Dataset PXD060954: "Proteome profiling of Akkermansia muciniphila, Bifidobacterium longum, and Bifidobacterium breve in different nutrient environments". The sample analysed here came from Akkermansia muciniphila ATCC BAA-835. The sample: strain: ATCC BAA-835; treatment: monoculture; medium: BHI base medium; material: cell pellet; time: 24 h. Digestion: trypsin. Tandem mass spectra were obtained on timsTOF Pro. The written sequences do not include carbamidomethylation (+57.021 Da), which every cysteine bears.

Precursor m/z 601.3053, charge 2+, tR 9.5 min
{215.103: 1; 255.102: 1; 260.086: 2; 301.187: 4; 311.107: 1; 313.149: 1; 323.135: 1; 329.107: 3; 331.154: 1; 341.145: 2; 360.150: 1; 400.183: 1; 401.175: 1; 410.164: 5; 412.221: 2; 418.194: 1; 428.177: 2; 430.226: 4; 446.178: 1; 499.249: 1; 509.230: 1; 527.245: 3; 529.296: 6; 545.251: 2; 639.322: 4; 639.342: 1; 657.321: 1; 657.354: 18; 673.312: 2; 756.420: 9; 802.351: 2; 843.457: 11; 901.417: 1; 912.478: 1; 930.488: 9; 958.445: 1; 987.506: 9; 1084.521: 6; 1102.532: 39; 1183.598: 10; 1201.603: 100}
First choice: VN[Deamidated]GSSVQVEGPK - high, 99%
PTMs: deamidation on N2; Precursor error: -2.1 ppm; Cleavages seen: 10 of 11; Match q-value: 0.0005; Protein: Large ribosomal subunit protein uL6 (rplF, B2UQM5); Residues: 19-30; Protein's organism: Akkermansia muciniphila; Measured neutral mass: 1200.596 Da
Identified fragments: 301.187 -> y3, 430.226 -> y4, 529.296 -> y5, 657.354 -> y6, 756.420 -> y7, 843.457 -> y8, 930.488 -> y9, 987.506 -> y10, 1102.532 -> y11, 215.103 -> b2, 545.251 -> b6, 673.312 -> b7, 901.417 -> b9, 958.445 -> b10, 412.221 -> y4-H2O, 639.342 -> y6-H2O, 912.478 -> y9-H2O, 1084.521 -> y11-H2O, 341.145 -> b4-H2O, 428.177 -> b5-H2O, 527.245 -> b6-H2O, 1201.603 -> prec, 260.086 -> internal N[Deamidated]GS